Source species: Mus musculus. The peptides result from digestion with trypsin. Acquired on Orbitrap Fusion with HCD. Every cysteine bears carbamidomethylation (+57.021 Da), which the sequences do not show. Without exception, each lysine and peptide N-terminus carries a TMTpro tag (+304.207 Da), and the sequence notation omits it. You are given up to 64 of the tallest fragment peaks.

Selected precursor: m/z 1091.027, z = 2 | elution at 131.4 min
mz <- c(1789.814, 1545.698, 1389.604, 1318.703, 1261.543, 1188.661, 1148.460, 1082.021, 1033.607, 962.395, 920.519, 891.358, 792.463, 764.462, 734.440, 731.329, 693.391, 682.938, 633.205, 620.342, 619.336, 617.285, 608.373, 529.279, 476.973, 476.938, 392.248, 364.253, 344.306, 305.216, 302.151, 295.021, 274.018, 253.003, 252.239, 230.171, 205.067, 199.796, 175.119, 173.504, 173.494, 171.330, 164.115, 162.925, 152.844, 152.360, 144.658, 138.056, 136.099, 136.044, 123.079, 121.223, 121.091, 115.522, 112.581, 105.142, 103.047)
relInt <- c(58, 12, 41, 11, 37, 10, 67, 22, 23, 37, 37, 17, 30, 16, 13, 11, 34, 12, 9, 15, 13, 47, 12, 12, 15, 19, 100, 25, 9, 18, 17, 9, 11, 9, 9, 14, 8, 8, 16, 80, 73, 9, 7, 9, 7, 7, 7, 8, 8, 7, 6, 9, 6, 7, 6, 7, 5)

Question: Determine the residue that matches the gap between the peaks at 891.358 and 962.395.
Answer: The gap comes to 71.037. The residue that fits is alanine (A), residue mass 71.037.

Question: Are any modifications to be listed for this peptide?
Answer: Modifications to report: none.

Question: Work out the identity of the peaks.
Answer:
| m/z | ion |
|---|---|
| 175.119 | y1 |
| 302.151 | internal PFG |
| 305.216 | tag ion |
| 364.253 | a1 |
| 392.248 | b1 |
| 529.279 | internal PFGVQ |
| 608.373 | a3 |
| 617.285 | y5 |
| 693.391 | b4 |
| 731.329 | y6 |
| 764.462 | a5 |
| 792.463 | b5 |
| 891.358 | y7 |
| 920.519 | b6 |
| 962.395 | y8 |
| 1033.607 | b7 |
| 1082.021 | precursor-H2O++ |
| 1148.460 | y10 |
| 1261.543 | y11 |
| 1389.604 | y12 |
| 1545.698 | y14 |
| 1789.814 | y16 |

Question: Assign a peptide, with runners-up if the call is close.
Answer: SPFGVQIGEACNPNACR
Certainty: secure